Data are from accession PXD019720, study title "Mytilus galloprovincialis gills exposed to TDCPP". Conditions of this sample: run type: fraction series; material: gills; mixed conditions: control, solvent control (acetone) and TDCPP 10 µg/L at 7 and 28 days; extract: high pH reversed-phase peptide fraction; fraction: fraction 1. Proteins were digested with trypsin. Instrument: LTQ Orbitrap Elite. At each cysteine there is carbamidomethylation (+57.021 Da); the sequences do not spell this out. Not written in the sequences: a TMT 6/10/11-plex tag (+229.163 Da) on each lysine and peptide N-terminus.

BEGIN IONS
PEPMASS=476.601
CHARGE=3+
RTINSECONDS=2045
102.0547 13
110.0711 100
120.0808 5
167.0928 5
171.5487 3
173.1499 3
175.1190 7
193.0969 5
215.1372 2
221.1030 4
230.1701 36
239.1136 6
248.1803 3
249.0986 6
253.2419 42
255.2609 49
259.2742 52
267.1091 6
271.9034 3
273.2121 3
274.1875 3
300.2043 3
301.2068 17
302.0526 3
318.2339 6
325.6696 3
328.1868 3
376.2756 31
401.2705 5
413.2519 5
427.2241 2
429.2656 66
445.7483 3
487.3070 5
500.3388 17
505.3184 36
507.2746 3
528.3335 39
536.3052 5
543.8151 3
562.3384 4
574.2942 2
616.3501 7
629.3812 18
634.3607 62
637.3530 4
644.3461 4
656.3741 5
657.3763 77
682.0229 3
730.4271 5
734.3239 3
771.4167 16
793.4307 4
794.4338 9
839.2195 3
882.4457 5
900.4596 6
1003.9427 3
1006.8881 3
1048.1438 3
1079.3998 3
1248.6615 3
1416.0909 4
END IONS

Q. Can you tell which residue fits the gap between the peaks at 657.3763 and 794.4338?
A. The residue mass of histidine (H) is 137.0589, which matches the gap of 137.0575.

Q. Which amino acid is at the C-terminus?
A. That is lysine (K).

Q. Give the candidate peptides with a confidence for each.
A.
* AQVEHEEK: secure

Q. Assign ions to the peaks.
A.
y1: 376.28
y2: 505.32
y3: 634.36
y4: 771.42
y5: 900.46
b1: 301.21
b2: 429.27
b3: 528.33
b4: 657.38
b5: 794.43
y2-H2O: 487.31
y3-H2O: 616.35
y5-H2O: 882.45
a1: 273.21
a2: 401.27
a3: 500.34
a4: 629.38
internal EH-CO: 239.11
internal EH-H2O: 249.10
internal EH: 267.11
imm E: 102.05
imm H: 110.07
tag ion: 230.17

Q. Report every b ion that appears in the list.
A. b1, b2, b3, b4 and b5.

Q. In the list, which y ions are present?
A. y1, y2, y3, y4 and y5.

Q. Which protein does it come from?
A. Coiled-coil domain-containing protein 6 (MGAL_10B034825, A0A8B6BTM7), residues 251 to 258.

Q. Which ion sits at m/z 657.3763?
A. Peak m/z 657.3763 -> b4: the first 4 residues (AQVE), charge 1+.